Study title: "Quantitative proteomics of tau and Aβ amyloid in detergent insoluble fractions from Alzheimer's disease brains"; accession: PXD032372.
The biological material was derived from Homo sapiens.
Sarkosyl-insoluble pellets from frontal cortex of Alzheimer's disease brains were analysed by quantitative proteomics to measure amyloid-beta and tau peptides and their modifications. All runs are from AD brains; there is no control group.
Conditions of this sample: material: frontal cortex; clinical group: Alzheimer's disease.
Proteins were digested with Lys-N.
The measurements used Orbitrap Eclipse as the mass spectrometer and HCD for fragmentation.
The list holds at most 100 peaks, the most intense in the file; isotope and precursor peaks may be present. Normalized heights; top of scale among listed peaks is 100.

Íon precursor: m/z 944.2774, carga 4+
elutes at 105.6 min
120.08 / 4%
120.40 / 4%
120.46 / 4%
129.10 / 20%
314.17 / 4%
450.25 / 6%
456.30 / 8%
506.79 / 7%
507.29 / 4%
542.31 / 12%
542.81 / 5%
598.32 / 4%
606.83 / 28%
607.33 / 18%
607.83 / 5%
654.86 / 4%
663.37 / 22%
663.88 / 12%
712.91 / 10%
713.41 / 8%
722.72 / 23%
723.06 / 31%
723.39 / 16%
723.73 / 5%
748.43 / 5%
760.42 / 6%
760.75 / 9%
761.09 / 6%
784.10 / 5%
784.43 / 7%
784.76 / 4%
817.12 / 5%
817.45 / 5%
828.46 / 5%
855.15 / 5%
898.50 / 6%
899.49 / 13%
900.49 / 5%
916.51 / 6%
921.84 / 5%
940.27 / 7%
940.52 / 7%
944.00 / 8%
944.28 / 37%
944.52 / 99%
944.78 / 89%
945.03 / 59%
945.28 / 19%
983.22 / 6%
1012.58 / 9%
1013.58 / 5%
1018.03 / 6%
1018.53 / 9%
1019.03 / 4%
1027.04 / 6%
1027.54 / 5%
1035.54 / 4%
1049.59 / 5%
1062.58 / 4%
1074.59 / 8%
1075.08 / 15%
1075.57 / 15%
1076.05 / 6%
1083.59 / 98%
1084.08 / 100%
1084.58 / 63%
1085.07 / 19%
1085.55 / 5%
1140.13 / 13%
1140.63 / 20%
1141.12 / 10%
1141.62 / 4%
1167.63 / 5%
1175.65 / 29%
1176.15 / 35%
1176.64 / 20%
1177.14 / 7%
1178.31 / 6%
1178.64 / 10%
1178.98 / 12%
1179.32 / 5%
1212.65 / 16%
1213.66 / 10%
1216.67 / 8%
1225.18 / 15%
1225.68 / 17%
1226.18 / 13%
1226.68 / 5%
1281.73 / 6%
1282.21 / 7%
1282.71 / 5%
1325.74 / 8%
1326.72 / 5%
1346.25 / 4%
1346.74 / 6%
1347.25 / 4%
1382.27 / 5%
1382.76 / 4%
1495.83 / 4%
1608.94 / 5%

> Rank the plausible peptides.
KLGSGSVQAALAELVALPC[Carbamidomethyl]LFTLQPRPSAARDAPRI - 99%

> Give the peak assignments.
120.08 Imm-F
314.17 internal-LAE
450.25 b10^2+
456.30 y4
506.79 b11^2+
507.29 b11^2+ iso1
542.31 b12^2+
542.81 b12^2+ iso1
598.32 b13-NH3^2+
606.83 b13^2+
607.33 b13^2+ iso1
607.83 b13^2+ iso2
654.86 b14-NH3^2+
663.37 b14^2+
663.88 b14^2+ iso1
712.91 b15^2+
713.41 b15^2+ iso1
722.72 y19^3+
723.06 y19^3+ iso1
723.39 y19^3+ iso2
723.73 y19^3+ iso3
748.43 b16^2+
760.42 y20^3+
760.75 y20^3+ iso1
761.09 y20^3+ iso2
784.10 y21^3+
784.43 y21^3+ iso1
784.76 y21^3+ iso2
817.12 y22^3+
817.45 y22^3+ iso1
828.46 b9
898.50 y16^2+
899.49 b10
900.49 b10 iso1
944.28 parent^4+
944.52 parent^4+ iso1
944.78 parent^4+ iso2
945.03 parent^4+ iso3
1012.58 b11
1013.58 b11 iso1
1074.59 y19-H2O^2+
1075.08 y19-NH3^2+
1075.57 y19-NH3^2+ iso1
1083.59 y19^2+
1084.08 y19^2+ iso1
1084.58 y19^2+ iso2
1140.13 y20^2+
1140.63 y20^2+ iso1
1141.12 y20^2+ iso2
1141.62 y20^2+ iso3
1175.65 y21^2+
1176.15 y21^2+ iso1
1178.31 y34^3+
1178.64 y34^3+ iso1
1178.98 y34^3+ iso2
1179.32 y34^3+ iso3
1212.65 b13
1213.66 b13 iso1
1225.18 y22^2+
1225.68 y22^2+ iso1
1226.18 y22^2+ iso2
1226.68 y22^2+ iso3
1281.73 y23^2+
1325.74 b14
1346.25 y24^2+
1346.74 y24^2+ iso1
1347.25 y24^2+ iso2
1495.83 b16
1608.94 b17

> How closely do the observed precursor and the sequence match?
Expected m/z 944.2766; deviation +0.8 ppm.

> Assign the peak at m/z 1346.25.
That's y24^2+ at m/z 1346.25, in other words the last 24 residues (ELVALPCLFTLQPRPSAARDAPRI), charge 2+.

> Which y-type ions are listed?
y4, y16, y19, y20, y21, y22, y23, y24 and y34.

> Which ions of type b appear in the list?
b9, b10, b11, b12, b13, b14, b15, b16 and b17.